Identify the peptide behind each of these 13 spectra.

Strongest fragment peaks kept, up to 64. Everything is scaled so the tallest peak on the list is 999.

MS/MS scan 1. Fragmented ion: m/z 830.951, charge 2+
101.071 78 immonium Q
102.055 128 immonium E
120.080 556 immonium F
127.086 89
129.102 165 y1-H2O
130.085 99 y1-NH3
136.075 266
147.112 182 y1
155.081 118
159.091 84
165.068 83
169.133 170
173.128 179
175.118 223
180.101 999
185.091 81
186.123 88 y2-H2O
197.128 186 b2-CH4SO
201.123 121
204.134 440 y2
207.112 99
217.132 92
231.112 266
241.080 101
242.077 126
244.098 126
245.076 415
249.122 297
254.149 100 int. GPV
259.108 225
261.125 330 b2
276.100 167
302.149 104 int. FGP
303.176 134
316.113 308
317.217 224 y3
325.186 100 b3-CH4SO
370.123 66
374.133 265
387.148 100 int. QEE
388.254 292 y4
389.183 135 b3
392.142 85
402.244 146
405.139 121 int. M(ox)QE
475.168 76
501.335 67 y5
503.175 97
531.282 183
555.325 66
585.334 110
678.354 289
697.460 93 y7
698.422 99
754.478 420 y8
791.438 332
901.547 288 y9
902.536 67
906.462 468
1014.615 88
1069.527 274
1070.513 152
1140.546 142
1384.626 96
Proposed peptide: IM(ox)QEEIFGPVLAIGK
Estimated probability: 99%

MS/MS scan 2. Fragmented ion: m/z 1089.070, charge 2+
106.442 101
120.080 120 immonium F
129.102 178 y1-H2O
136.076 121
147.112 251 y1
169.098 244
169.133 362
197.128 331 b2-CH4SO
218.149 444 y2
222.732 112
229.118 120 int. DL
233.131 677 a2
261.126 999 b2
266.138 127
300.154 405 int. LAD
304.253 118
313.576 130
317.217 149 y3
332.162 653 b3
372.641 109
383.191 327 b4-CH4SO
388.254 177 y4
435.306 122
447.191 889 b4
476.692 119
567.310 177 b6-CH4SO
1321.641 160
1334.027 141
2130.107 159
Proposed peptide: M(ox)LADLAVNDLNAFNSLAAVAK
Estimated probability: 90%

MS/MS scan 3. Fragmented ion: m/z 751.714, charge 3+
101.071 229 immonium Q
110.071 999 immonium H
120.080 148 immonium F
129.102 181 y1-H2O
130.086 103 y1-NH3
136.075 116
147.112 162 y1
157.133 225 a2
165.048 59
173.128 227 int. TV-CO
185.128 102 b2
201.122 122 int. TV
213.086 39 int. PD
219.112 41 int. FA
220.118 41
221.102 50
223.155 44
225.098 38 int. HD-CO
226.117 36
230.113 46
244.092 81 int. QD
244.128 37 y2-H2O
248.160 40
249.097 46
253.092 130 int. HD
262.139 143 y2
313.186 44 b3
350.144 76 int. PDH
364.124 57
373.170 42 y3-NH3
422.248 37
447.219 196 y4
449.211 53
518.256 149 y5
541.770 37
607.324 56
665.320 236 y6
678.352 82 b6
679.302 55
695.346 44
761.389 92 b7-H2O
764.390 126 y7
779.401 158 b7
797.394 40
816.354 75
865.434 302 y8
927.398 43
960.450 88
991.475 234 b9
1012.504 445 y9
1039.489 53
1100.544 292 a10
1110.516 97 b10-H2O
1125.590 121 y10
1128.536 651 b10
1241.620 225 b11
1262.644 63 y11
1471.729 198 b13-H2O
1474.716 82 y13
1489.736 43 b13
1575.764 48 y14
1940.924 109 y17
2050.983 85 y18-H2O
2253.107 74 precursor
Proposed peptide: ALQHDLTPDHLFTVFAGQDK
Estimated probability: 99%

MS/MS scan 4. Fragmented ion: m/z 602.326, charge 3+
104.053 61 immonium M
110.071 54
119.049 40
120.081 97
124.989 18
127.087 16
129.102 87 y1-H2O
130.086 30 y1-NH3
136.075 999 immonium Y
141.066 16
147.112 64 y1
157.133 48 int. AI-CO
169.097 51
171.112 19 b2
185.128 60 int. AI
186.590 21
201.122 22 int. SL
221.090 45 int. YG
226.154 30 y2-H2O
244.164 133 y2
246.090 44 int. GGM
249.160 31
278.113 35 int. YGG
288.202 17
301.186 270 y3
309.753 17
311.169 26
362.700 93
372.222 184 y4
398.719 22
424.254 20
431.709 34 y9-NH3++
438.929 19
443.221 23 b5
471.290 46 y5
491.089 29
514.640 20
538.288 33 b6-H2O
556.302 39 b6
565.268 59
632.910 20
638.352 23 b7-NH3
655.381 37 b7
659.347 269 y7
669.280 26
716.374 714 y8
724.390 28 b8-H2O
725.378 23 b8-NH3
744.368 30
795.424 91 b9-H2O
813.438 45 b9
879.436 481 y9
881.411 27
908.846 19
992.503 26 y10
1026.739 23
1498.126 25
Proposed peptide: LGANSLVSAIYGGMVAGPK
Estimated probability: 99%

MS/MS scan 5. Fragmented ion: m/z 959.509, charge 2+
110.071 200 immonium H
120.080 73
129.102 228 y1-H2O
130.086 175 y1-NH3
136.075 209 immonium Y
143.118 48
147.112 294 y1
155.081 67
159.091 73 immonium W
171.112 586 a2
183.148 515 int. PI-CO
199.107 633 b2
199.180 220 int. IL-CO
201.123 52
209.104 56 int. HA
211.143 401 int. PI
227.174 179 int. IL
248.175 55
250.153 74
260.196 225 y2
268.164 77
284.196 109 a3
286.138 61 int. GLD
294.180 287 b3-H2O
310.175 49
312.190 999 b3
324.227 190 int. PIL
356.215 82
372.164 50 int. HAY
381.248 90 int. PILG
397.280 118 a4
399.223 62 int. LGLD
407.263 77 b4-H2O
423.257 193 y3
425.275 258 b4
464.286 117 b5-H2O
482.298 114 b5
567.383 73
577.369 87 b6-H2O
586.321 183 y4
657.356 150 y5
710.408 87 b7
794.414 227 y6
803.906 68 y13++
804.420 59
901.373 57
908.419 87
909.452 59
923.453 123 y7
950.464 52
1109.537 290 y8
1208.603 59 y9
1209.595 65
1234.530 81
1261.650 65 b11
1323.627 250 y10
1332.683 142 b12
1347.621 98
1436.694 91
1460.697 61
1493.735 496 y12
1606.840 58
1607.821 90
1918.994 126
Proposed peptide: TPILGLDVWEHAYYLK
Estimated probability: 99%

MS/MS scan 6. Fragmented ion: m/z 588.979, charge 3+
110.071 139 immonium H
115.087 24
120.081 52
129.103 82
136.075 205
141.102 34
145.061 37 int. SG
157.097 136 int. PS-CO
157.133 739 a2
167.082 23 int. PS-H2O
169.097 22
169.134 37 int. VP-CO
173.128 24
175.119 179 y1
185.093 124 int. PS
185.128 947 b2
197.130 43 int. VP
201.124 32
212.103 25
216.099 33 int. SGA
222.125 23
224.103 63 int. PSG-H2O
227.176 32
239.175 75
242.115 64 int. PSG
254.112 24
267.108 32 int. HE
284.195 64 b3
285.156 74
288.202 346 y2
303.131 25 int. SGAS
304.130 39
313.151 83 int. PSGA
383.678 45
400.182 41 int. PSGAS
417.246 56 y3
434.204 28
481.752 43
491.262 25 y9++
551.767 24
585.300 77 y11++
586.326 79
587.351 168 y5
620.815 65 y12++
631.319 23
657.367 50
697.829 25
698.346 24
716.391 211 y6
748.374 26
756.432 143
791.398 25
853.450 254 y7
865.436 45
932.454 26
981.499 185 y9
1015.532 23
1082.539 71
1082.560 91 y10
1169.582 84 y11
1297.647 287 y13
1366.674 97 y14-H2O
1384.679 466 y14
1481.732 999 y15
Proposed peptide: AIVPSGASTGAHEAVELR
Estimated probability: 99%

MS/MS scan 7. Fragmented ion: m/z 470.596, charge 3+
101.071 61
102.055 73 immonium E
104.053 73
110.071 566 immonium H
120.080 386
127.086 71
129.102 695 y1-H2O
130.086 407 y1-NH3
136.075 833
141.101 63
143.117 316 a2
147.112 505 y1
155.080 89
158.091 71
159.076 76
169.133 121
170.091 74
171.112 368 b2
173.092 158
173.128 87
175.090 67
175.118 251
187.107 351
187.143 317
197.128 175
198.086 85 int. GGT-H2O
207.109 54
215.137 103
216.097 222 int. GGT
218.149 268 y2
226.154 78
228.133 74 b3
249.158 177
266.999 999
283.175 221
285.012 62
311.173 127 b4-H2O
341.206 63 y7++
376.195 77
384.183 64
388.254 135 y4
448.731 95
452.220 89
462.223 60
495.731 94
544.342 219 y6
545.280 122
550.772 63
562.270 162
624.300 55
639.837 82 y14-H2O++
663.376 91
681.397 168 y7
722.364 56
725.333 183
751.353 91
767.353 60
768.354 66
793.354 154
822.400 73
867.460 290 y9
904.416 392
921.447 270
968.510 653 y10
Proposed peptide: LGGTITGEHGVGLAK
Estimated probability: 99%

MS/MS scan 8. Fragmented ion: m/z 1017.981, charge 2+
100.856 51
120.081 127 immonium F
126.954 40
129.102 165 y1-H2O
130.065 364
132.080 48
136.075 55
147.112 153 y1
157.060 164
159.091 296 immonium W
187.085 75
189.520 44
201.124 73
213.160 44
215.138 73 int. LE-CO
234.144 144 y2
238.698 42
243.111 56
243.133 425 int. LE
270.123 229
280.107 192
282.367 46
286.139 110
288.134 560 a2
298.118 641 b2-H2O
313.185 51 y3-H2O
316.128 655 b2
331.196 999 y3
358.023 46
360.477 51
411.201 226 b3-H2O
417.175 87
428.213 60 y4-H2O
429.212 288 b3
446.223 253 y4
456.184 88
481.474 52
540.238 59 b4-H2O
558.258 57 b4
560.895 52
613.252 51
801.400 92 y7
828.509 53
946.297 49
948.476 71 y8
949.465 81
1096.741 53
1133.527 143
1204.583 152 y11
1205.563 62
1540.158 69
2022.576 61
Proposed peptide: EWLEWSAGQFNQIDPSK
Estimated probability: 99%

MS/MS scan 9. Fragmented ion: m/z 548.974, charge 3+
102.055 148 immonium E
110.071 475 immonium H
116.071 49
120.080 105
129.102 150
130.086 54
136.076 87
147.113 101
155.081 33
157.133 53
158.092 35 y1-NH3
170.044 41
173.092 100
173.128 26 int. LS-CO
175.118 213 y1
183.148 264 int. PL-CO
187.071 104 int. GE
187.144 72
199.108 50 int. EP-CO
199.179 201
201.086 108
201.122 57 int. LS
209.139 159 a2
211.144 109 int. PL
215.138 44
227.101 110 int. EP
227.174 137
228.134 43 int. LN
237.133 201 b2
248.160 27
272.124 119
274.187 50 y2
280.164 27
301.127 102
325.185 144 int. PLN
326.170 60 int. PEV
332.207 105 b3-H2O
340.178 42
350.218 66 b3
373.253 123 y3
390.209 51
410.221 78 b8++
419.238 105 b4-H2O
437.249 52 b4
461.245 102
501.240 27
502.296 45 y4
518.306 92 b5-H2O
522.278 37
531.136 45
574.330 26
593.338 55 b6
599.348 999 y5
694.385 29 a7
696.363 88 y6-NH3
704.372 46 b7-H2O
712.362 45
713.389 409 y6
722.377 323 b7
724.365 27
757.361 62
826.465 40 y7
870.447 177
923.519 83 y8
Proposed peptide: HVLSVGEPLNPEVVR
Estimated probability: 99%

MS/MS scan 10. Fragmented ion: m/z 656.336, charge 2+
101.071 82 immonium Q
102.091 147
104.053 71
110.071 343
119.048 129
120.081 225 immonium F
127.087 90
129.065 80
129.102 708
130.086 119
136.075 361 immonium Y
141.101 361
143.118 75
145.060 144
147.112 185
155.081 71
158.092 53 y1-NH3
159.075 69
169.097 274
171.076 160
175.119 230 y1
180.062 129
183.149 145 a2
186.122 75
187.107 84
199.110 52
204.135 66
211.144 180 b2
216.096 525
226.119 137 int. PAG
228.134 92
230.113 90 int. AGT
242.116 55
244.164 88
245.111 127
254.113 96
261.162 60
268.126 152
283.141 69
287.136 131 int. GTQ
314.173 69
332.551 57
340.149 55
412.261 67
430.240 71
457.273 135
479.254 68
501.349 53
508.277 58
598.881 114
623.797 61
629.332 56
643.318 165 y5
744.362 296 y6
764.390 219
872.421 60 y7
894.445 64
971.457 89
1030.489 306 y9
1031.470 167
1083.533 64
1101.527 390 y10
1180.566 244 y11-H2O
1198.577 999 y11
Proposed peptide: IPAGTQTGTYFR
Estimated probability: 90%

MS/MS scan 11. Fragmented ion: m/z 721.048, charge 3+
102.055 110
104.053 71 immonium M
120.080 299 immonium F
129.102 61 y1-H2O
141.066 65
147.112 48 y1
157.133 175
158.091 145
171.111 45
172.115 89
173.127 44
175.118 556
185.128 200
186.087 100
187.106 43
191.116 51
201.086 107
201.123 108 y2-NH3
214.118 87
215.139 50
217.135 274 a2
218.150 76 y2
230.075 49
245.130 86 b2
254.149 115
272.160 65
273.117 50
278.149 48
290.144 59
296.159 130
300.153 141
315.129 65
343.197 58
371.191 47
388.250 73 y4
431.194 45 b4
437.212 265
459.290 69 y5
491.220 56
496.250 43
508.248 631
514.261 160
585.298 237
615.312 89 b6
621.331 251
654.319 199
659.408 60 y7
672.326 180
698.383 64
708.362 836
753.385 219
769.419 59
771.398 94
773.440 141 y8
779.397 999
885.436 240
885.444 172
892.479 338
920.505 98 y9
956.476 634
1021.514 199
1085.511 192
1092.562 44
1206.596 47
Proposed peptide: MLADLAVNDLNAFNSLAAVAK
Estimated probability: 90%

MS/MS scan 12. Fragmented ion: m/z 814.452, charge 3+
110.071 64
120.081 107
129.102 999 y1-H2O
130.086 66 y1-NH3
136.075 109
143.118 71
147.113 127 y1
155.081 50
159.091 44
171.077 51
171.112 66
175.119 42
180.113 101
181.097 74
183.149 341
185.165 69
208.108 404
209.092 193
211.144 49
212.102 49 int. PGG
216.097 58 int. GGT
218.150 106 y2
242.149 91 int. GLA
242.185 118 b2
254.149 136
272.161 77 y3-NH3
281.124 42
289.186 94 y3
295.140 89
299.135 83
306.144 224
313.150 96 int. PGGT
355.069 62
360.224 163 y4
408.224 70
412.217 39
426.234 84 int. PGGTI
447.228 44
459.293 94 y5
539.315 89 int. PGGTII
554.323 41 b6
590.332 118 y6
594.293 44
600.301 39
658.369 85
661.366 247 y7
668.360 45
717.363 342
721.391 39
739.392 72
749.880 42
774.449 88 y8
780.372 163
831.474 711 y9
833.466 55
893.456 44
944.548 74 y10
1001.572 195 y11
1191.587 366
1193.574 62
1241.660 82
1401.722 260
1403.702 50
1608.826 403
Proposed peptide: LKPGGTIIEATSGNTGIGLAMVAAAK
Estimated probability: 99%

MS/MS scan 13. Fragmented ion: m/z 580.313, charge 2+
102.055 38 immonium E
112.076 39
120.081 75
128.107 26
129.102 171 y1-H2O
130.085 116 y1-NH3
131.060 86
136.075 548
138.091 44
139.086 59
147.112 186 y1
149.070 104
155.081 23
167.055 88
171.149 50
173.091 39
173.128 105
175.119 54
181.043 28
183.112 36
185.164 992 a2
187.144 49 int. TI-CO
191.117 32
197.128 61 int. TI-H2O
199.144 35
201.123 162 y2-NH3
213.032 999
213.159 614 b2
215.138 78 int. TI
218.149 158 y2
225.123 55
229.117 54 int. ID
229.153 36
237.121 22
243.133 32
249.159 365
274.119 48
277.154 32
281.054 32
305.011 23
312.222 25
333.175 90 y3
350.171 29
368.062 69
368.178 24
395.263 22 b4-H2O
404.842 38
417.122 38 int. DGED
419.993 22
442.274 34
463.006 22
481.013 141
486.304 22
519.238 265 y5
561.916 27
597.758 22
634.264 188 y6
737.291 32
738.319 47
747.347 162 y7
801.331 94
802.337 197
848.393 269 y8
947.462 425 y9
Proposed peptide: VIVTIDGEDAK
Estimated probability: 99%

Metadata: Digestion was done with trypsin. Acquisition was done on Q Exactive. Fragments with a clear isotope pattern were recalculated as singly charged ions.